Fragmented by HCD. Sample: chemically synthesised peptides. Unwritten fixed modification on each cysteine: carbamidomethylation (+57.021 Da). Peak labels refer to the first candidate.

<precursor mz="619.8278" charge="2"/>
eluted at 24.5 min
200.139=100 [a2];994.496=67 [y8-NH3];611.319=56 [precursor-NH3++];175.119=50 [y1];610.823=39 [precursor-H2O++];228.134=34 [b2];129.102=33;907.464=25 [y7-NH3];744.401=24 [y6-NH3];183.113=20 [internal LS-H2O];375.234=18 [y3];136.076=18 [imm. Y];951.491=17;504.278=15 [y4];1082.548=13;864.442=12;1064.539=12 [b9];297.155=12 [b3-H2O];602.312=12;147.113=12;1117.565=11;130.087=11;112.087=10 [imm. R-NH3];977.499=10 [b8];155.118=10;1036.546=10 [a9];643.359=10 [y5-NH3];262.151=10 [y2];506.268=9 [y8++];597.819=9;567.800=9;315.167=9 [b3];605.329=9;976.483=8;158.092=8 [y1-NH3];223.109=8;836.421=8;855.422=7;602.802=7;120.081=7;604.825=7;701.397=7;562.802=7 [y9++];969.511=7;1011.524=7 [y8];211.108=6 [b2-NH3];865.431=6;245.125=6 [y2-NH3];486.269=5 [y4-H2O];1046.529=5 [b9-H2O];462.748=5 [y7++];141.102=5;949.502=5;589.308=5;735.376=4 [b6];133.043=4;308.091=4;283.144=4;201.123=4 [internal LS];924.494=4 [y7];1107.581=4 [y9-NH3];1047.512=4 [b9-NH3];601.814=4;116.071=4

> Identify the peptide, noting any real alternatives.
NLSYTRELSR (prob. 0.99)

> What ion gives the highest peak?
At m/z 200.139 the ion is a2, which denotes the first 2 residues (NL), charge 1+, minus CO.

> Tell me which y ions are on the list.
y1, y2, y3, y4, y7, y8 and y9.